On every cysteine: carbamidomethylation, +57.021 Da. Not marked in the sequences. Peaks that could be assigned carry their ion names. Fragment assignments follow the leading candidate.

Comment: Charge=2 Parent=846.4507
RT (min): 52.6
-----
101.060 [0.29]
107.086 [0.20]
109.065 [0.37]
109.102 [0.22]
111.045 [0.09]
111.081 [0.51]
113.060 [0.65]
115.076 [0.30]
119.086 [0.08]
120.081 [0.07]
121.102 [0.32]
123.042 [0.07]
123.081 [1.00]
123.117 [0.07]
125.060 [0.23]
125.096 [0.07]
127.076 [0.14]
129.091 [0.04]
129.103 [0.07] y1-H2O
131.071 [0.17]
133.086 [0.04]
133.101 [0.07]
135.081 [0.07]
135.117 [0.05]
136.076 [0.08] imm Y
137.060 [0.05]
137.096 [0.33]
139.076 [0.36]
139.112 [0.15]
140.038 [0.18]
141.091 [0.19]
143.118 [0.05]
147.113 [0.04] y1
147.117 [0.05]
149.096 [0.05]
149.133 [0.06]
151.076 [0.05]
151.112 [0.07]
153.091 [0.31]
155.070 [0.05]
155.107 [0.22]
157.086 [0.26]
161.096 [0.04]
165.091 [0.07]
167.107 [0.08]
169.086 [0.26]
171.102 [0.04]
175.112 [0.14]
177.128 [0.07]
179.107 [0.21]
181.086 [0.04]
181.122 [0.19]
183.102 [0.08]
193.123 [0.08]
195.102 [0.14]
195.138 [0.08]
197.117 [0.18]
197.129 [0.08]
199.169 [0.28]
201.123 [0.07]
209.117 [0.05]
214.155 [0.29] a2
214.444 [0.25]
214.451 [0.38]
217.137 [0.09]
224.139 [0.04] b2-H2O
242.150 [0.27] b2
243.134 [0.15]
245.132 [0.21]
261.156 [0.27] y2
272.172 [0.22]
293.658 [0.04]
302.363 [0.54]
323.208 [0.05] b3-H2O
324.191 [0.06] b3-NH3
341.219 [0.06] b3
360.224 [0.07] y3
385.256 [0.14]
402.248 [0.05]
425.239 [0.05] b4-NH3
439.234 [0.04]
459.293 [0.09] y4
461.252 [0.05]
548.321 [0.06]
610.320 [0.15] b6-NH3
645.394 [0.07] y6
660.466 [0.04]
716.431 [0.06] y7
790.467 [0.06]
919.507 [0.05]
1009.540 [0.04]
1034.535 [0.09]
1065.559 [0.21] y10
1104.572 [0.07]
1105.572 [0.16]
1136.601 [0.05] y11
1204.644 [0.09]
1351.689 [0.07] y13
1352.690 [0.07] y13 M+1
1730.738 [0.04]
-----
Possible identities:
  QIVTNAGYEASVVVNK (strong)
PTMs: none
Chemical formula: C74H122N20O25
Calculated monoisotopic mass: 1690.8890 Da
Precursor mass error: -1.3 ppm
Observed mass: 1690.887 Da

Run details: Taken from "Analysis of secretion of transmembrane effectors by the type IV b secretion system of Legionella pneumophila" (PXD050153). Sample species: Legionella pneumophila. The study asks how transmembrane-domain effectors of Legionella pneumophila are secreted by the type IVb (Dot/Icm) secretion system. Bacterial crude membranes were separated on a sucrose density gradient into 12 fractions, and fractions were analysed by in-gel digestion and LC-MS/MS to profile effector localisation. Some inner membrane samples were urea-extracted before analysis. The digest was prepared with trypsin. For these measurements the instrument was Q Exactive and fragmentation was done by HCD.